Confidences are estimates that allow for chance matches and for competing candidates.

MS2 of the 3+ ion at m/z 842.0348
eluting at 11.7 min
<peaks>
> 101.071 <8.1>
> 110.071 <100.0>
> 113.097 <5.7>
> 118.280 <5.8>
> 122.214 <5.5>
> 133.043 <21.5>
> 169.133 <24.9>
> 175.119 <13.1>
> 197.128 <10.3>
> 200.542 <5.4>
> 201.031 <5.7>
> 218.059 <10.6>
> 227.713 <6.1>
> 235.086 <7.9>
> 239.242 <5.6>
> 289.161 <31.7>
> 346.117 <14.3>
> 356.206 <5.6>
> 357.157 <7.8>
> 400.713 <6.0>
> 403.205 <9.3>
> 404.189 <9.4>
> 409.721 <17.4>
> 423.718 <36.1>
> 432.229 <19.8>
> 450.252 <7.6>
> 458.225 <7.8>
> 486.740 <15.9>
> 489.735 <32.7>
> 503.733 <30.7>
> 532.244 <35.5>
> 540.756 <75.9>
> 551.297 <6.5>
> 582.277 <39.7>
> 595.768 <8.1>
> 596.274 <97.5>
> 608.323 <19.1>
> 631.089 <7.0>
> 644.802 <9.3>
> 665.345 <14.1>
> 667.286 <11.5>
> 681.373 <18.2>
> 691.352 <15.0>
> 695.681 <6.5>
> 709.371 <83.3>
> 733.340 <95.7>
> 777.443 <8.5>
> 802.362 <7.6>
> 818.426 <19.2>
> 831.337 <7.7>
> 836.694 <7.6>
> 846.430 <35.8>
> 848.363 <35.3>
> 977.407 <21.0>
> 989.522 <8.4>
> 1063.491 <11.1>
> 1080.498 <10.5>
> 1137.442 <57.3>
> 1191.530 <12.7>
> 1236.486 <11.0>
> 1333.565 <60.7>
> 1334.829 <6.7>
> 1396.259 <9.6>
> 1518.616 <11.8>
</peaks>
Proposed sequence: [TMT6plex]-GYTGTHC[Carbamidomethyl]GQPVC[Carbamidomethyl]EN[Deamidated]GC[Carbamidomethyl]LNGGR (0.98)
Formula: C98[13C]4H159N32[15N]O36S3; Calculated monoisotopic mass: 2523.0892 Da; Error: -2.6 ppm; Matched intensity: 71%; Bonds covered: 16 of 20; Order taken from the database: G1-Y2, G15-L17
Peak identities: 110.07: imm. H, 596.27: b9^2+, 733.34: y7, 709.37: b5, 1333.57: y12, 1137.44: y10, 423.72: b6^2+, 846.43: b6, 532.24: b8^2+, 848.36: y8, 289.16: y3, 503.73: b7^2+, 169.13: int(PV-CO), 133.04: imm. C(cam), 977.41: y9, 608.32: b4, 681.37: a5, 691.35: b5-H2O, 346.12: int(C[Carbamidomethyl]GQ), 175.12: y1, 1191.53: b9, 1518.62: y14, 667.29: y12^2+, 1063.49: b8, 1236.49: y11, 218.06: int(C[Carbamidomethyl]G), 197.13: int(PV), 403.21: y4, 644.80: b10^2+, 101.07: imm. Q, 357.16: int(PVC[Carbamidomethyl]), 831.34: y8-NH3, 450.25: b2, 551.30: b3

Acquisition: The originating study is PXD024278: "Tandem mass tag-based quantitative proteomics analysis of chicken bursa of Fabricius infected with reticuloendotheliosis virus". Sample organism: Gallus gallus. Recorded for this sample: strain: specific-pathogen-free chicken; material: bursa of Fabricius; fraction: 5. Peptides were generated by digestion with trypsin. Instrument: Q Exactive Plus; fragmentation: HCD.